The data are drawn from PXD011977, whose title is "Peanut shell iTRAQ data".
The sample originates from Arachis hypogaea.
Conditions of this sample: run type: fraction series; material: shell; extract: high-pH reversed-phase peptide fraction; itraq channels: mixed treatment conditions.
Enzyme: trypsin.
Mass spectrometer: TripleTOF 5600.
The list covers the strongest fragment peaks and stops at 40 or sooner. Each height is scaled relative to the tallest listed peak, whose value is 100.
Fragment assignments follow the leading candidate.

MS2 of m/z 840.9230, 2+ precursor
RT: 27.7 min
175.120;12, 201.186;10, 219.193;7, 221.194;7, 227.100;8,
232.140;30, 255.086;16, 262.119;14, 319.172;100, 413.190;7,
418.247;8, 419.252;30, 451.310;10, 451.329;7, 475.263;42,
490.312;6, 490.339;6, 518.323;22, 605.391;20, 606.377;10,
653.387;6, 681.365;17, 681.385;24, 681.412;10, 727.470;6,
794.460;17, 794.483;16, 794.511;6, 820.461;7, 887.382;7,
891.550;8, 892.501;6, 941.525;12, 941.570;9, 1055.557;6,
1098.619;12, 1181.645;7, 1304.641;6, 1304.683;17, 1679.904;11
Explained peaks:
  175.120 y(1) +R
  232.140 y(2) +G
  319.172 y(3) +S
  418.247 y(4) +V
  475.263 y(5) +G
  887.382 y(9)
  419.252 b(1) +[iTRAQ8plex]-N
  518.323 b(2) +V
  681.385 b(3) +Y
  794.483 b(4) +I
  941.525 b(5) +F
  490.339 a(2)
  653.387 a(3)
  262.119 FGG internal
Putative IDs: {"[iTRAQ8plex]-NVYIFGGC[Trioxidation]GVSGR": "probable"}
Modified residues: an iTRAQ 8-plex tag on the N-terminus and trioxidation on C8
Theoretical neutral mass: 1679.8244 Da
Error: +4.2 ppm
Cleavages seen: 10 of 12
From protein: Nitrile-specifier protein (Ahy_B04g068970, A0A444ZBG5)
Position in protein: 135-147